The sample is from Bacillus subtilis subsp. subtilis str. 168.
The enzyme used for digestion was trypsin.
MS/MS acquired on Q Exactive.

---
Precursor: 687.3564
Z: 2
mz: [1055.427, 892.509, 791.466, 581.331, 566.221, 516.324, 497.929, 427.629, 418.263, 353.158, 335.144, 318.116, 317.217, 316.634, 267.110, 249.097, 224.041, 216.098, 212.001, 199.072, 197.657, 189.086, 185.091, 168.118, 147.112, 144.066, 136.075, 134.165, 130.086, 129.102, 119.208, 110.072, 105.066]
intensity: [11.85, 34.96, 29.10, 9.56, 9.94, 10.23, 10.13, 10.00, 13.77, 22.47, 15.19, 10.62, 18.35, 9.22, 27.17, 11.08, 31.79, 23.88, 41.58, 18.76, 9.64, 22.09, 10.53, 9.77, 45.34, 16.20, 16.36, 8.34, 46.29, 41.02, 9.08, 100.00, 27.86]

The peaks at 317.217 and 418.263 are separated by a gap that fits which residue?
Subtraction gives 101.046, which matches the residue mass of threonine (T) (101.048).

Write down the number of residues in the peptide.
The peptide is 12 residues long.

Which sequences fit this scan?
- SQHETPLYTGLK (99%)

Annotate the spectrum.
{"110.072": "immonium H", "129.102": "y1-18", "130.086": "y1-17", "136.075": "immonium Y", "147.112": "y1", "199.072": "b2-17", "216.098": "b2", "249.097": "internal-HE-18", "267.110": "internal-HE", "317.217": "y3", "335.144": "b3-18", "353.158": "b3", "418.263": "y4", "566.221": "b5-17", "581.331": "y5", "791.466": "y7", "892.509": "y8"}